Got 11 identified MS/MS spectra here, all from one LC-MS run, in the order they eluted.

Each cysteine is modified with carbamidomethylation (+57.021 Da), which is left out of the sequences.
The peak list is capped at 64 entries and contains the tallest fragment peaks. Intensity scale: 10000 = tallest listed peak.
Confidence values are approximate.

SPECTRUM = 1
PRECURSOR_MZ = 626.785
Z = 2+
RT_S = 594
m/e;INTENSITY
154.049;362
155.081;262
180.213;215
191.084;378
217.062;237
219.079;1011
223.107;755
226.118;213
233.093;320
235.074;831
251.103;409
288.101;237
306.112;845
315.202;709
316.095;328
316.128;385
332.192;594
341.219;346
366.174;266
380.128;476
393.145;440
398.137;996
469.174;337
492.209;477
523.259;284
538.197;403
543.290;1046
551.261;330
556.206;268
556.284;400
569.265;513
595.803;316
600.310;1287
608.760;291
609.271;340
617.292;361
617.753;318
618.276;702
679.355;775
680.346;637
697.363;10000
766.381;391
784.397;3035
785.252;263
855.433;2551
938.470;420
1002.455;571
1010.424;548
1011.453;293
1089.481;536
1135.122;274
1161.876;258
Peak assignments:
y_4: 332.192
y_6 +PN: 543.290
y_7 +G: 600.310
y_8 +P: 697.363
y_9 +S: 784.397
y_10 +A: 855.433
y_11 +M(+15.99): 1002.455
b_2 +YS: 251.103
b_3 +M(+15.99): 398.137
b_4 +A: 469.174
b_5 +S: 556.206
y_9-H2O: 766.381
y_11-CH4SO: 938.470
b_2-H2O: 233.093
b_3-H2O: 380.128
b_5-CH4SO: 492.209
b_5-H2O: 538.197
a_2: 223.107
precursor-NH3^2: 618.276
int PG: 155.081
int M(+15.99)A-CO: 191.084
int SM(+15.99)-H2O: 217.062
int M(+15.99)A: 219.079
int SM(+15.99): 235.074
int SM(+15.99)A-H2O: 288.101
int SM(+15.99)A: 306.112
int PGPN: 366.174
int SM(+15.99)AS: 393.145
Matches:
* YSM(+15.99)ASPGPNGGAK (0.99)

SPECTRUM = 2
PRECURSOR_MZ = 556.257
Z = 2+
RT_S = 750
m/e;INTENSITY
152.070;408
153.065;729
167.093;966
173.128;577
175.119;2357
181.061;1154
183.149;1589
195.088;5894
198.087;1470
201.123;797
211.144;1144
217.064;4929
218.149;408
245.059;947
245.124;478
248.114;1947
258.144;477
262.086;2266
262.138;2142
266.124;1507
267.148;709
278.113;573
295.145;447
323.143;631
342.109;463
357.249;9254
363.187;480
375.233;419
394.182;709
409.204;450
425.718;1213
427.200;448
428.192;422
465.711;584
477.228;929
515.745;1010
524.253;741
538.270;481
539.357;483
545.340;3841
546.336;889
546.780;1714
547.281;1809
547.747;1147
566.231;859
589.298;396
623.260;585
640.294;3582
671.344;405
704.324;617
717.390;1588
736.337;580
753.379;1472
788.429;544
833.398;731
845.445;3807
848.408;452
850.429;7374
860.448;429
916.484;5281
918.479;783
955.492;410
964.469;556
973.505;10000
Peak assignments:
y_2 +DK: 262.138
y_3 +T: 363.187
y_4 +N: 477.228
y_5 +Y: 640.294
y_6 +I: 753.379
y_7 +P: 850.429
y_7^2: 425.718
y_8 +N: 964.469
b_2 +M(+15.99)N: 262.086
y_5-NH3: 623.260
y_7-NH3: 833.398
b_2-CH4SO: 198.087
b_2-NH3: 245.059
b_3-NH3: 342.109
precursor-NH3^2: 547.747
int PIYNT: 589.298
int PIYNTD: 704.324
Matches:
* M(+15.99)NPIYNTDK (0.99)

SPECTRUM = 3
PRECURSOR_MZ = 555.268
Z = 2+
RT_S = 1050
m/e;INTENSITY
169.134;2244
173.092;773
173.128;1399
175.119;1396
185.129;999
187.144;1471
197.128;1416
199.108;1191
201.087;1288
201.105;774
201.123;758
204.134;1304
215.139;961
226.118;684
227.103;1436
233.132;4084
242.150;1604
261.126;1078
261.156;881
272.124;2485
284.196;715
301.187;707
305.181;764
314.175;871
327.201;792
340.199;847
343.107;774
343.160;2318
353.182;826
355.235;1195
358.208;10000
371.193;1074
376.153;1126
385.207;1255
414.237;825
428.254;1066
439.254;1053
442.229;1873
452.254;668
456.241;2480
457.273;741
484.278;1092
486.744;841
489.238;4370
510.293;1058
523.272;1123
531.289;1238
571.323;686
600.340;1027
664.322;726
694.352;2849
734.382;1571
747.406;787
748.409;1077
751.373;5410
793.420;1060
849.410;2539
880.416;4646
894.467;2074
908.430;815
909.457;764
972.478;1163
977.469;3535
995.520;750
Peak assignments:
y_2 +GK: 204.134
y_3 +G: 261.156
y_4 +P: 358.208
y_5 +V: 457.273
y_6 +N: 571.323
y_7 +Y: 734.382
y_8 +D: 849.410
b_2 +M(+15.99)L: 261.126
b_3 +D: 376.153
y_4-H2O: 340.199
b_2-CH4SO: 197.128
a_2: 233.132
precursor-CH4SO^2: 523.272
Matches:
* M(+15.99)LDYNVPGGK (0.99)

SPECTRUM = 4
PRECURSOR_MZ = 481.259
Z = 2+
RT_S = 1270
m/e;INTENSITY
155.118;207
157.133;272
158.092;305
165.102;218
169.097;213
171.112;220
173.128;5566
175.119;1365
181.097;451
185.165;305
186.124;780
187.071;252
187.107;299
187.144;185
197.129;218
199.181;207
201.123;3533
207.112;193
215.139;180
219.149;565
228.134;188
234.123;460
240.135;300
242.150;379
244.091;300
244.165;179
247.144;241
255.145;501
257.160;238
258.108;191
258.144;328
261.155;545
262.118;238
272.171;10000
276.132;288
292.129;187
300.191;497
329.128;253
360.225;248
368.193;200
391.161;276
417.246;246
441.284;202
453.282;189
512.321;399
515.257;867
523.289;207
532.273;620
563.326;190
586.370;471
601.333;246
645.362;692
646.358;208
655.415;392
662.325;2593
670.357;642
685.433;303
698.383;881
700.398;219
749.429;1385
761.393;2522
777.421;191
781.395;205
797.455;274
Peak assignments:
y_1 +R: 175.119
y_2 +P: 272.171
y_4 +QD: 515.257
y_5 +F: 662.325
y_6 +V: 761.393
b_2 +SL: 201.123
b_3 +V: 300.191
y_1-NH3: 158.092
y_2-NH3: 255.145
a_2: 173.128
int VF-CO: 219.149
int QD: 244.091
int VF: 247.144
int FQ: 276.132
int LVF: 360.225
int FQD: 391.161
Matches:
* SLVFQDPR (0.98)

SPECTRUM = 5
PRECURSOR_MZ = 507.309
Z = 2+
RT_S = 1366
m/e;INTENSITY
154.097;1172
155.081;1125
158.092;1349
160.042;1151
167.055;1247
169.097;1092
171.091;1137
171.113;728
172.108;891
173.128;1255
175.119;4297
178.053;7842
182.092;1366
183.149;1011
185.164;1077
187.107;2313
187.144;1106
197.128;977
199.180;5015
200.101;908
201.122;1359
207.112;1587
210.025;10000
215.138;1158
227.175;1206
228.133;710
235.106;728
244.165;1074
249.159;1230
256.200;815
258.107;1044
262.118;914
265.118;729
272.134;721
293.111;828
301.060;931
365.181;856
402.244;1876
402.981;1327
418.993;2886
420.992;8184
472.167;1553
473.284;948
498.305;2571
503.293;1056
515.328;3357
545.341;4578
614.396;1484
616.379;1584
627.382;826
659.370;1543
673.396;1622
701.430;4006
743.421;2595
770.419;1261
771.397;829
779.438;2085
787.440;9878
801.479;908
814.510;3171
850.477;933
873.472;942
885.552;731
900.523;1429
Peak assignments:
y_1 +R: 175.119
y_3 +IN: 402.244
y_4 +I: 515.328
y_5 +V: 614.396
y_6 +S: 701.430
y_7 +L: 814.510
y_8 +A: 885.552
b_2 +QA: 200.101
y_1-NH3: 158.092
y_2-NH3: 272.134
b_2-H2O: 182.092
a_2: 172.108
precursor-H2O^2: 498.305
Matches:
* QALSVIINR (0.99)

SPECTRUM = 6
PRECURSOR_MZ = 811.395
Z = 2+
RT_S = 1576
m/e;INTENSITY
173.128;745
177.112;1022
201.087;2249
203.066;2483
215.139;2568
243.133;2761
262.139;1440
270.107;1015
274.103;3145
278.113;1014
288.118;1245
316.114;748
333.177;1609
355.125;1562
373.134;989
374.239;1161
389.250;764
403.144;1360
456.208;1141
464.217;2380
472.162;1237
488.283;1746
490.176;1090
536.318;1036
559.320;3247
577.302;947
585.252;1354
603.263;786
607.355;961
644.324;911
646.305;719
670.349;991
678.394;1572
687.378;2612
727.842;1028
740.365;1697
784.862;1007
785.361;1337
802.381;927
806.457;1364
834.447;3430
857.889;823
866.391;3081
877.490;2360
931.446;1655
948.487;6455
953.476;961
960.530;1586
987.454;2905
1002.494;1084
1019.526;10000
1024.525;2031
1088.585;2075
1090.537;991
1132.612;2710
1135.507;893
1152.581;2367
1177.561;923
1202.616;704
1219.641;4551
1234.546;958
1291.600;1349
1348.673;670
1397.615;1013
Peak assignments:
y_3 +NIK: 374.239
y_4 +N: 488.283
y_5 +A: 559.320
y_6 +Q: 687.378
y_7 +F: 834.447
y_8 +N: 948.487
y_9 +A: 1019.526
y_10 +L: 1132.612
y_11 +S: 1219.641
y_12 +E: 1348.673
b_2 +SD: 203.066
b_3 +A: 274.103
b_4 +E: 403.144
b_5 +S: 490.176
b_6 +L: 603.263
y_6-NH3: 670.349
y_9-NH3: 1002.494
y_11-NH3: 1202.616
b_5-H2O: 472.162
b_6-H2O: 585.252
precursor-H2O^2: 802.381
int AE: 201.087
int AES-H2O: 270.107
int AES: 288.118
int DAE: 316.114
Matches:
* SDAESLANFQANNIK (0.99)

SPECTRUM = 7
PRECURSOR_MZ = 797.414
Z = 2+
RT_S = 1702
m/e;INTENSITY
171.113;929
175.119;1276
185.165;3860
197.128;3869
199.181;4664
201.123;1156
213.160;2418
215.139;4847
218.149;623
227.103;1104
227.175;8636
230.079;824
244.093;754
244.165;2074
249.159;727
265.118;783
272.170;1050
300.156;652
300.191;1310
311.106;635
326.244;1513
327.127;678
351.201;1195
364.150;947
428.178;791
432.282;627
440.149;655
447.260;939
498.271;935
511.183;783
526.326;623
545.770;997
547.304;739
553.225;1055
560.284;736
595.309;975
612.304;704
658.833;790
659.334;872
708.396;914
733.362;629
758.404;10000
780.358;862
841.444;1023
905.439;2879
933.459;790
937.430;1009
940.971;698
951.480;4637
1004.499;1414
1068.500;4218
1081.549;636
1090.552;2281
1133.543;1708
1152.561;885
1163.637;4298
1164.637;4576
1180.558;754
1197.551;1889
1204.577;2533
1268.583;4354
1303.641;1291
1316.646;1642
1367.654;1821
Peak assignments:
y_2 +AK: 218.149
y_4 +TL: 432.282
y_5 +D: 547.304
y_7 +PN: 758.404
y_8 +M(+15.99): 905.439
y_9 +Y: 1068.500
y_10 +E: 1197.551
y_11 +A: 1268.583
y_12 +V: 1367.654
b_2 +LL: 227.175
b_3 +V: 326.244
b_5 +AE: 526.326
y_2-NH3: 201.123
y_8-CH4SO: 841.444
y_9-CH4SO: 1004.499
y_10-CH4SO: 1133.543
y_11-CH4SO: 1204.577
a_2: 199.181
int VAE: 300.156
int AEY: 364.150
int PNDT: 428.178
int EYM(+15.99): 440.149
int AEYM(+15.99): 511.183
Matches:
* LLVAEYM(+15.99)PNDTLAK (0.99)

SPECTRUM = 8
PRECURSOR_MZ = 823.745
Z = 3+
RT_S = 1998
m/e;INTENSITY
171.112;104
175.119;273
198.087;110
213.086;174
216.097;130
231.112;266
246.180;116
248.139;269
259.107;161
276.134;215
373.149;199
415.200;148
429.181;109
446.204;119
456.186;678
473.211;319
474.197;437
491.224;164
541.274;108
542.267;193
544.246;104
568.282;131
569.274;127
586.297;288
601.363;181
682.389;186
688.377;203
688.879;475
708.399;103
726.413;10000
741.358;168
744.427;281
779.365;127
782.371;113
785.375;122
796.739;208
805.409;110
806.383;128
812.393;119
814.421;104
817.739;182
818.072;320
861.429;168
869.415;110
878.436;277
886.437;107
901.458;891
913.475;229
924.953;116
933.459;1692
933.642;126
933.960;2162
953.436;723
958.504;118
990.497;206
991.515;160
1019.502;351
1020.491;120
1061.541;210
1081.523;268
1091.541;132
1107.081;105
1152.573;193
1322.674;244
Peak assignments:
y_2 +VK: 246.180
y_6: 741.358
y_8 +PD: 953.436
y_9 +K: 1081.523
y_9^2: 541.274
y_10 +A: 1152.573
y_12 +GL: 1322.674
y_17^2: 933.459
b_2 +QF: 276.134
b_4 +NT: 491.224
y_17-CH4SO^2: 901.458
y_17-NH3^2: 924.953
b_2-NH3: 259.107
b_3-NH3: 373.149
b_4-H2O: 473.211
b_4-NH3: 474.197
b_5-H2O: 586.297
a_2: 248.139
precursor-H2O^3: 817.739
precursor-NH3^3: 818.072
int PGLM(+15.99): 415.200
int PGLM(+15.99)E: 544.246
y_17^2+i: 933.960
Matches:
* QFNTIPGLM(+15.99)EGLAKPDYATCVK (0.90)

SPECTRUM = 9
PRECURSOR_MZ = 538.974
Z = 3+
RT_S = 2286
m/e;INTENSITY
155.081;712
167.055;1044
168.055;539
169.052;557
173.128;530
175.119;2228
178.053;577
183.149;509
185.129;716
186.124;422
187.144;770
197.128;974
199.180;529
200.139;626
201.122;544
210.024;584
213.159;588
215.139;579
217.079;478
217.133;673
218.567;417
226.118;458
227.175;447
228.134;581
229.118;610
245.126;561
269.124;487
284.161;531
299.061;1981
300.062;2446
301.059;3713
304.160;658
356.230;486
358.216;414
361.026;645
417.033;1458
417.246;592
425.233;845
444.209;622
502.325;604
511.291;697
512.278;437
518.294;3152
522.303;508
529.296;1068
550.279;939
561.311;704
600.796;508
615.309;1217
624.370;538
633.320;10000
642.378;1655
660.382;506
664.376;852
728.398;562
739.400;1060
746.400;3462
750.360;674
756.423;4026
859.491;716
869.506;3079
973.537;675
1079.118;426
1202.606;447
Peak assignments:
y_1 +R: 175.119
y_2 +E: 304.160
y_3 +I: 417.246
y_4 +T: 518.294
y_5 +D: 633.320
y_6 +I: 746.400
y_7 +L: 859.491
y_8 +N: 973.537
b_5: 529.296
b_6 +L: 642.378
b_7 +N: 756.423
b_8 +L: 869.506
y_5-H2O: 615.309
y_6-H2O: 728.398
b_5-H2O: 511.291
b_5-NH3: 512.278
b_6-H2O: 624.370
b_7-NH3: 739.400
int LA: 185.129
int TL-CO: 187.144
int TL-H2O: 197.128
int LI-CO: 199.180
int LN-CO: 200.139
int ID-CO: 201.122
int TL: 215.139
int DT: 217.079
int LI: 227.175
int LN: 228.134
int ID: 229.118
int DTLN: 444.209
Matches:
* KLADTLNLIDTIER (0.99)

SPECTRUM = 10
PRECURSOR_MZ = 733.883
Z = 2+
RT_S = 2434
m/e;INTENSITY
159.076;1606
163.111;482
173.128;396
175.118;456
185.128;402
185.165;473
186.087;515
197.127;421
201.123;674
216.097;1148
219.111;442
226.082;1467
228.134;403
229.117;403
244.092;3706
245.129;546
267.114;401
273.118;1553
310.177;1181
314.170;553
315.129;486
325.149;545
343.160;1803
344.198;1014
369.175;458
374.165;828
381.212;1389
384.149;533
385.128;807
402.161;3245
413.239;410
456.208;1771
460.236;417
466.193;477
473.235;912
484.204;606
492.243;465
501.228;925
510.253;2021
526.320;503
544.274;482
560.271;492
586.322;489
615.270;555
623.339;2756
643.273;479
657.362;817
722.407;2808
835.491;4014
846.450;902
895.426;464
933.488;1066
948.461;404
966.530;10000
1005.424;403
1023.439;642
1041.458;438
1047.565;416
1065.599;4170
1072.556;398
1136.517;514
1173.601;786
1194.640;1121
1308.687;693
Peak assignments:
y_2 +YK: 310.177
y_3 +A: 381.212
y_4 +E: 510.253
y_5 +I: 623.339
y_6 +V: 722.407
y_7 +L: 835.491
y_8 +M: 966.530
y_9 +V: 1065.599
y_10 +E: 1194.640
y_11 +N: 1308.687
b_2 +SA: 159.076
b_3 +N: 273.118
b_4 +E: 402.161
b_5 +V: 501.228
y_4-H2O: 492.243
b_4-H2O: 384.149
b_5-NH3: 484.204
a_4: 374.165
a_5: 473.235
int AN: 186.087
int EV-CO: 201.123
int NE-CO: 216.097
int NE-H2O: 226.082
int EV: 229.117
int NE: 244.092
int IEA: 314.170
int ANE: 315.129
int NEV-H2O: 325.149
int NEV: 343.160
int VML: 344.198
int VIEA: 413.239
Matches:
* SANEVMLVIEAYK (0.99)

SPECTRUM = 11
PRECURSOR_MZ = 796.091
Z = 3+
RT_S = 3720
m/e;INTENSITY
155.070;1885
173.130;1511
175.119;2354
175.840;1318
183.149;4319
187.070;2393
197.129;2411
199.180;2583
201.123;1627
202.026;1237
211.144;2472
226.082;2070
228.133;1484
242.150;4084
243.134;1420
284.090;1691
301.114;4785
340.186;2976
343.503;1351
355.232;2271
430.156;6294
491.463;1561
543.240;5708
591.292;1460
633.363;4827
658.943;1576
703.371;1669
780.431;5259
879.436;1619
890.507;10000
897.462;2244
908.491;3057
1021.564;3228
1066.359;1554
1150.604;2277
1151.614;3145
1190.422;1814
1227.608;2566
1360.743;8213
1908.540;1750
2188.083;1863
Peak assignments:
y_5: 633.363
y_6 +F: 780.431
y_7 +Q: 908.491
y_8 +L: 1021.564
y_9 +E: 1150.604
y_11 +PI: 1360.743
b_3 +(+42.01)-SNG: 301.114
b_4 +E: 430.156
b_5 +L: 543.240
b_8 +LQI: 897.462
b_2-H2O: 226.082
b_3-NH3: 284.090
int PI-CO: 183.149
int GE: 187.070
int PI: 211.144
int LQ: 242.150
int EL: 243.134
int IEP: 340.186
int LLQ: 355.232
y_9+i: 1151.614
Matches:
* (+42.01)-SNGELLQIEPIELQFPFELK (0.99)

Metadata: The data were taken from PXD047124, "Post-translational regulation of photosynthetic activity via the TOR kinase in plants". Sample origin: Nicotiana benthamiana. Sample details: material: leaf; treatment: biotin labelling; extract: streptavidin enrichment of biotinylated proteins. The sample was digested using trypsin. The spectra come from Q Exactive, and fragmentation was by HCD.